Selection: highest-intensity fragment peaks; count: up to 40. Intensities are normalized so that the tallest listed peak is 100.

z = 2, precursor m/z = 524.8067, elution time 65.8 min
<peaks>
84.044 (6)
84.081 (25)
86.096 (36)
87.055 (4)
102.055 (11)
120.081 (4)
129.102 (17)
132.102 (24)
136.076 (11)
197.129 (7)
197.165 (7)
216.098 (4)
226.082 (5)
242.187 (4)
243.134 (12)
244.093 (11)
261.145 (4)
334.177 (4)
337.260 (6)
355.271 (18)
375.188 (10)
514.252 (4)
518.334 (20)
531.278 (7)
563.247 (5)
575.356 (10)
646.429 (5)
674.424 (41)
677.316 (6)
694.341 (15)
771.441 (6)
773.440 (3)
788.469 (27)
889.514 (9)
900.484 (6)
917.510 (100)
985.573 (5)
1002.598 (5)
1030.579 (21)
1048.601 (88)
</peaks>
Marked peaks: [(132.10, "y1"), (261.15, "y2"), (375.19, "y3"), (531.28, "y5"), (694.34, "y6"), (242.19, "b2"), (355.27, "b3"), (518.33, "b4"), (575.36, "b5"), (674.42, "b6"), (788.47, "b7"), (917.51, "b8"), (243.13, "y2-H2O"), (514.25, "y5-NH3"), (677.32, "y6-NH3"), (337.26, "b3-H2O"), (771.44, "b7-NH3"), (900.48, "b8-NH3"), (646.43, "a6"), (889.51, "a8"), (1048.60, "prec"), (216.10, "internal NE-CO"), (226.08, "internal NE-H2O"), (244.09, "internal NE"), (334.18, "internal LYG"), (84.04, "imm(E-H2O)"), (84.08, "imm(K-NH3)"), (86.10, "imm(L/I)"), (87.06, "imm(N)"), (102.06, "imm(E)"), (136.08, "imm(Y)")]
Top hit: KLLYGVNEI (prob. 0.99)
Calculated mass: 1047.5964 Da; Mass error: +2.3 ppm; Cleavages seen: 7 of 8; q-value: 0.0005; From protein: Polyamine-transporting ATPase 13A3 (ATP13A3, Q9H7F0); Measured neutral mass: 1047.599 Da; Order taken from the database: K1-L2

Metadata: Sample origin: Homo sapiens. Recorded for this sample: run type: fraction series; strain: SK-N-MC expressing HLA-A*02:01; material: cells; health: Ewing sarcoma; treatment: untreated; extract: HLA class I peptides (bb7.2 immunoprecipitation); fraction: 2. Proteolytic digestion was not part of the sample preparation. Source instrument: Orbitrap Fusion.